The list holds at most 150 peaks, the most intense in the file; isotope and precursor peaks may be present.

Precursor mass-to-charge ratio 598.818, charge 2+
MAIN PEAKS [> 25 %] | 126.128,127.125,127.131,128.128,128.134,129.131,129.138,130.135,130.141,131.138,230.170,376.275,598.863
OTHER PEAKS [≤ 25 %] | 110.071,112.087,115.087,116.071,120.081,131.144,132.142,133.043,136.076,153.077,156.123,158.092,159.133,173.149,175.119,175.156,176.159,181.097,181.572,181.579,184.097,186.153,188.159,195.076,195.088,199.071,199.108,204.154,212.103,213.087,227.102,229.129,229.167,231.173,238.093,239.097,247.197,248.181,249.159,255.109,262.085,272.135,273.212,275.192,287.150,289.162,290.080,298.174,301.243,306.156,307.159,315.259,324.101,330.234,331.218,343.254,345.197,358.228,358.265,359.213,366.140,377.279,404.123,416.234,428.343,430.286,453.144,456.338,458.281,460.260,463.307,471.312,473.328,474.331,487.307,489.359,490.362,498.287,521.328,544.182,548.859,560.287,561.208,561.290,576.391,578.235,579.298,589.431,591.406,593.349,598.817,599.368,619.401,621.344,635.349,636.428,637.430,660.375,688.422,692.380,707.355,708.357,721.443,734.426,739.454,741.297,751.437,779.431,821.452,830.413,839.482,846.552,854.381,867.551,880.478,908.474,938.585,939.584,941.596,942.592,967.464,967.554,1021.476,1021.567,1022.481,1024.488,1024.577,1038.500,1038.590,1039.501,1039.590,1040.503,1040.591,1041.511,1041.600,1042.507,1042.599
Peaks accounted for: y1+ = 175.119, y2+ = 289.162, y4+ = 578.235, y5+ = 741.297, y6+ = 854.381, b1+ = 343.254, b2+ = 456.338, b3+ = 619.401, b4+ = 779.431, b5+ = 908.474, y1-NH3+ = 158.092, y2-NH3+ = 272.135, y4-NH3+ = 561.208, a1+ = 315.259, a2+ = 428.343, a3+ = 591.406, a4+ = 751.437, a5+ = 880.478, precursor++ = 598.817, internal-C[Carbamidomethyl]EN = 404.123, internal-YC[Carbamidomethyl]E = 453.144, imm R-NH3 = 112.087, imm C(cam) = 133.043, imm Y = 136.076, tag ion = 230.170, tag reporter = 126.128, tag reporter = 127.125, tag reporter = 127.131, tag reporter = 128.128, tag reporter = 128.134, tag reporter = 129.131, tag reporter = 129.138, tag reporter = 130.135, tag reporter = 130.141, tag reporter = 131.138, tag reporter = 131.144, tag reporter M+1 = 132.142, tag ion M+1 = 231.173
Rank 1: [TMT6plex]-LLYC[Carbamidomethyl]ENR
Confidence: 95%
Mods: a TMT 6/10/11-plex tag on the N-terminus and carbamidomethylation on C4
Elemental formula: C49[13C]4H86N13[15N]O15S
Calculated mass: 1195.6222 Da
Bonds covered: 6 of 6
Order not shown by the fragments: none

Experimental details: Sampled organism(s): Mus musculus. Sample conditions: strain: C57BL/6J background; material: hippocampus; time: postnatal day 20; extract: total proteome (phospho-enrichment flow-through), high-pH reversed-phase fraction; tmt mix: 5 control and 5 Ndr1/2 double knockout hippocampi; fraction: high-pH fraction 4. The sample was digested using trypsin. Fragmentation was carried out by HCD, with Orbitrap Eclipse as the instrument.